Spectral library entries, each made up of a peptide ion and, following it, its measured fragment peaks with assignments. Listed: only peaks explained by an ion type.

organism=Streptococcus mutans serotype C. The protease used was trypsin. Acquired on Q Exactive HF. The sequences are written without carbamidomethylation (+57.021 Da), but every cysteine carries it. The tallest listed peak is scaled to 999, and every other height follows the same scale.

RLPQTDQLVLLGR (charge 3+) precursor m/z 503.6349
1051.583/67[b9] 1014.583/25[y9] 952.519/244[b8] 924.528/173[a8] 913.544/27[y8]
839.436/591[b7] 811.439/69[a7] 798.519/177[y7] 781.496/97[y7-NH3] 711.377/535[b6]
694.354/29[b6-NH3] 693.367/74[b6-H2O] 670.460/356[y6] 596.346/156[b5] 578.338/63[b5-H2O]
568.359/27[a5] 557.376/999[y5] 495.304/373[b4] 476.763/67[b8²⁺] 467.310/61[a4]
458.307/900[y4] 441.282/47[y4-NH3] 347.186/97[b6-H2O²⁺] 345.223/350[y3] 328.197/126[y3-NH3]
289.673/57[b5-H2O²⁺] 270.192/269[b2] 248.155/57[b4²⁺] 244.093/80[internal DQ] 242.197/77[a2]
242.149/26[internal QL] 232.140/182[y2] 226.118/91[internal PQ] 217.081/87[internal TD] 215.116/91[y2-NH3]
213.159/104[internal LV] 185.164/159[internal LV-CO] 175.119/238[y1] 171.113/30[internal LG] 158.092/78[y1-NH3]
157.109/32[y1-H2O] 112.087/31[imm R-NH3]
Estimated probability: 99%